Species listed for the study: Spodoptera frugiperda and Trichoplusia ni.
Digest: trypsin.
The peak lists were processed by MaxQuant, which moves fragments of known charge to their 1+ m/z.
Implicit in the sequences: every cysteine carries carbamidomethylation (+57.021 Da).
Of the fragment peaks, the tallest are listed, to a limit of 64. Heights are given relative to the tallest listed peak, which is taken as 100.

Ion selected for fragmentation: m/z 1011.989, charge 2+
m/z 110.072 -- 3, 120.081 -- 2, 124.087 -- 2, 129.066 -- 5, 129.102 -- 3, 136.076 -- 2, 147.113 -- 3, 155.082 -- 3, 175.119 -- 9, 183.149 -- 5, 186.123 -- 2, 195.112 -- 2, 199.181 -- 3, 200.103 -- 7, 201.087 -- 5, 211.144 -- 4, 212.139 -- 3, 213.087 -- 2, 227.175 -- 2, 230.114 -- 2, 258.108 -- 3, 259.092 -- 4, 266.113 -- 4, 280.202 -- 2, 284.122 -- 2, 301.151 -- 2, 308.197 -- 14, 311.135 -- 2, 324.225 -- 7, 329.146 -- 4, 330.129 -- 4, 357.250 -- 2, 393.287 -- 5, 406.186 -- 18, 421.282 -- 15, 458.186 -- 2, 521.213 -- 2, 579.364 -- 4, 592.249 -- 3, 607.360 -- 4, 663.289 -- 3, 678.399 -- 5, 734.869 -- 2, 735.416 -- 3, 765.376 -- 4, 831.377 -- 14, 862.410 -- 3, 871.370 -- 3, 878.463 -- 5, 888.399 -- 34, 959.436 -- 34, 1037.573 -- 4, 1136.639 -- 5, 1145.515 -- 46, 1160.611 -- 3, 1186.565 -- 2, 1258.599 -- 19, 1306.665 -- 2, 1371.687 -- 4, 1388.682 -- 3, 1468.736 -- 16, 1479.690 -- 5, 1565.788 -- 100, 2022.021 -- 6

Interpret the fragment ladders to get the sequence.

The precursor is at m/z 1011.989, its charge is 2+, and its neutral mass is 2021.963 Da.

y series | from C-terminus | start H2O + H+ (19.018):
y1 175.119: +156.101 = R
y3 406.186: +231.067 = a gap (could be A + C(+57.02), in either order)
y4 521.213: +115.027 = D
y5 592.249: +71.036 = A
y6 663.289: +71.040 = A
y8 831.377: +168.088 = a gap (could be A + P, in either order)
y9 888.399: +57.022 = G
y10 959.436: +71.037 = A
y11 1145.515: +186.079 = W
y12 1258.599: +113.084 = L/I
y13 1371.687: +113.088 = L/I
y14 1468.736: +97.049 = P
y15 1565.788: +97.052 = P
Whole peptide (MH+) minus the last y ion: 457.18 = a stretch that the mass alone does not identify

Take a proton (1.007) as the start and read the b series from the N-terminus:
b ion 129.066: +128.059 = a gap (could be Q, or A + G, in either order)
b ion 200.103: +71.037 = A
b ion 329.146: +129.043 = E
b ion 458.186: +129.040 = E
b ion 765.376: +307.190 = a stretch that the mass alone does not identify
b ion 878.463: +113.087 = L/I

Result: <gap 128.059>AEEPPLLWAG<gap 168.088>AAD<gap 231.067>R, incomplete where a mass is shown. Read L as L or I.

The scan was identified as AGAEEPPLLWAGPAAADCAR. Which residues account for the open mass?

AG accounts for the 128.059 gap (calc. 128.059).
PA accounts for the 168.088 gap (calc. 168.090).
C[Carbamidomethyl]A accounts for the 231.067 gap (calc. 231.068).
Calculated mass 2021.963 Da; observed 2021.963 Da.

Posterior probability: 99%
Peak identities:
ion	m/z
y(1)	175.119
y(3)	406.186
y(4)	521.213
y(5)	592.249
y(6)	663.289
y(8)	831.377
y(9)	888.399
y(10)	959.436
y(11)	1145.515
y(12)	1258.599
y(13)	1371.687
y(14)	1468.736
y(14)++	734.869
y(15)	1565.788
b(2)	129.066
b(3)	200.103
b(4)	329.146
b(5)	458.186
b(8)	765.376
b(9)	878.463
y(9)-NH3	871.370
b(4)-H2O	311.135
a(4)	301.151
internal GP	155.082
internal PL-CO	183.149
internal PP	195.112
internal LL-CO	199.181
internal AE	201.087
internal PL	211.144
internal LL	227.175
internal GAE	258.108
internal EE	259.092
internal PPL	308.197
internal PLL	324.225
internal AEE	330.129
internal PPLL	421.282
internal PPLLW	607.360
internal PPLLWA	678.399